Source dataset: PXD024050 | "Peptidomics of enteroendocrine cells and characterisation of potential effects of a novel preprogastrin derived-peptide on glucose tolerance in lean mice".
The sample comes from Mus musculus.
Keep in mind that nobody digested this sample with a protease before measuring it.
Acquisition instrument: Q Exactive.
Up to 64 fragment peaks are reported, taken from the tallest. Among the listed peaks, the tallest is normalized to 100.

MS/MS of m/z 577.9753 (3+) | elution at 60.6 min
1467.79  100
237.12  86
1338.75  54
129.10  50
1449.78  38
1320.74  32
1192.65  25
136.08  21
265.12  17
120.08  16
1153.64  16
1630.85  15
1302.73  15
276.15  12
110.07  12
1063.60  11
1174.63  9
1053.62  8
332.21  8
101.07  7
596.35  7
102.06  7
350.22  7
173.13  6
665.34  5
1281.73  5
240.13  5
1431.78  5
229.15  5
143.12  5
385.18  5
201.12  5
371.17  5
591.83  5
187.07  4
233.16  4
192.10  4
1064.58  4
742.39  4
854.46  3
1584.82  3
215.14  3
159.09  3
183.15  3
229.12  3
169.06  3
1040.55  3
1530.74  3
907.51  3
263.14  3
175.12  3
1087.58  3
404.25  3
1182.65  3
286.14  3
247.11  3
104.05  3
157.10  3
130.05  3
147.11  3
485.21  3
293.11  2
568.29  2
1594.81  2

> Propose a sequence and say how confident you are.
- TYEGVEAKRFFKKE	high, 99%

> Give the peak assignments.
276.15 is y2; 404.25 is y3; 1053.62 is y8; 1182.65 is y9; 591.83 is y9^2+; 1281.73 is y10; 1338.75 is y11; 1467.79 is y12; 1630.85 is y13; 265.12 is b2; 130.05 is y1-18; 1320.74 is y11-18; 1449.78 is y12-18; 247.11 is b2-18; 237.12 is a2; 129.10 is int(GV-28); 157.10 is int(GV); 169.06 is int(EG-18); 187.07 is int(EG); 201.12 is int(VE-28); 229.12 is int(VE); 286.14 is int(EGV); 293.11 is int(YE); 102.06 is imm E; 120.08 is imm F; 136.08 is imm Y

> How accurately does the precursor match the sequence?
Since the calculated m/z is 577.9737, the error works out to +2.8 ppm.

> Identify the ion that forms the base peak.
mz=1467.79; ion=y12; description=the last 12 residues (EGVEAKRFFKKE), charge 1+

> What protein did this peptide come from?
Fatty acid-binding protein, intestinal (Fabp2, P55050), residues 119 to 132.

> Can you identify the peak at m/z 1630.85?
It is y13 at m/z 1630.85: the last 13 residues (YEGVEAKRFFKKE), charge 1+.